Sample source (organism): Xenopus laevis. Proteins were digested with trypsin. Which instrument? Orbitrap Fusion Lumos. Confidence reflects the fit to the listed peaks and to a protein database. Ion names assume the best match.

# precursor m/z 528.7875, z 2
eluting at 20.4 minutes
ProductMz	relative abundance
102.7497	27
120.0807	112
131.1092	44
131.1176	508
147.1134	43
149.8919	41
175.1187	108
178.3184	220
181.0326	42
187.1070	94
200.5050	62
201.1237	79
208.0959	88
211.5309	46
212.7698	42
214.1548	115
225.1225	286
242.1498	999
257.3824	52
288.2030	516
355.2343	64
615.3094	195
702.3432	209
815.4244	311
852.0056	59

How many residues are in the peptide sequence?
The peptide is 9 residues long.

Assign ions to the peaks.
175.1187 = y(1); 288.2030 = y(2); 615.3094 = y(5); 702.3432 = y(6); 815.4244 = y(7); 242.1498 = b(2); 355.2343 = b(3); 225.1225 = b(2)-NH3; 214.1548 = a(2); 201.1237 = IS internal

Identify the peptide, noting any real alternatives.
LQISPDDIR
ID confidence: confident, 99%

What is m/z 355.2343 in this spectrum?
m/z: 355.2343 | Ion: b(3) | Description: the first 3 residues (LQI), charge 1+